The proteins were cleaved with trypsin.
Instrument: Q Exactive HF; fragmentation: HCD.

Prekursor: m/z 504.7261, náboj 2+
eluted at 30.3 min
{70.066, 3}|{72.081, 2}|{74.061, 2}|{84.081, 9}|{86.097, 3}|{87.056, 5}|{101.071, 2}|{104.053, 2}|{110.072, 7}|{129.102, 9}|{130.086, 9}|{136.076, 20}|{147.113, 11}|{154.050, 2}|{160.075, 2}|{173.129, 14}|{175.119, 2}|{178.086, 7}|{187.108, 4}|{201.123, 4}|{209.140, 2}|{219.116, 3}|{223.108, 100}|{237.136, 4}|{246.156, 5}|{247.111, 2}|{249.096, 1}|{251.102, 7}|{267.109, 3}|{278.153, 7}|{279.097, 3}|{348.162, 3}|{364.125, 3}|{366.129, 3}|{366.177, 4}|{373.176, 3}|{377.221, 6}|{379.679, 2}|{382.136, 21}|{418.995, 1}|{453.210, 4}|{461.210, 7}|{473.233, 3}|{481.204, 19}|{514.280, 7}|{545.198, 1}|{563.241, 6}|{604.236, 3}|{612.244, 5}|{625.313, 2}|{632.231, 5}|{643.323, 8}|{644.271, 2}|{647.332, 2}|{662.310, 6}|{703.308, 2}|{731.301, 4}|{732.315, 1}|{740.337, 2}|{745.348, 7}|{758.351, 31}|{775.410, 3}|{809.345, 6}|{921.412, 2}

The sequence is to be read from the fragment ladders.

The 2+ precursor ion, m/z 504.7261, has neutral mass 1007.438 Da.

From a start of water plus a proton (19.018), the y ions read from the C-terminal end:
y1 147.113: +128.095 = K
y2 278.153: +131.040 = M
y3 377.221: +99.068 = V
y4 514.280: +137.059 = H
y5 643.323: +129.043 = E
y6 758.351: +115.028 = D
y7 921.412: +163.061 = Y
Going from the last y ion to the whole peptide (MH+): 87.03 = S

b ladder as read from the N-terminus, with a proton (1.007) as the base:
b2 251.102: +250.095 = a gap (could be S + Y, in either order)
b3 366.129: +115.027 = D
b5 632.231: +266.102 = a gap (could be E + H, in either order)
b6 731.301: +99.070 = V
From the final b ion to the full peptide (MH+, water subtracted): 259.13 = a gap (could be K + M, in either order)

The peptide assignment is SYDEHVMK, for which the calculated mass is 1007.438 Da.

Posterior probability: 0.99
Annotation: 72.081 (immonium V), 84.081 (immonium K-NH3), 104.053 (immonium M), 110.072 (immonium H), 129.102 (y1-H2O), 130.086 (y1-NH3), 136.076 (immonium Y), 147.113 (y1), 209.140 (internal-HV-CO), 223.108 (a2), 237.136 (internal-HV), 249.096 (internal-EH-H2O), 251.102 (b2), 267.109 (internal-EH), 278.153 (y2), 279.097 (internal-YD), 364.125 (internal-DEH-H2O), 366.129 (b3), 366.177 (internal-EHV), 377.221 (y3), 379.679 (y6(2+)), 382.136 (internal-DEH), 461.210 (y7(2+)), 481.204 (internal-DEHV), 514.280 (y4), 545.198 (internal-YDEH), 604.236 (a5), 625.313 (y5-H2O), 632.231 (b5), 643.323 (y5), 703.308 (a6), 731.301 (b6), 740.337 (y6-H2O), 758.351 (y6), 921.412 (y7)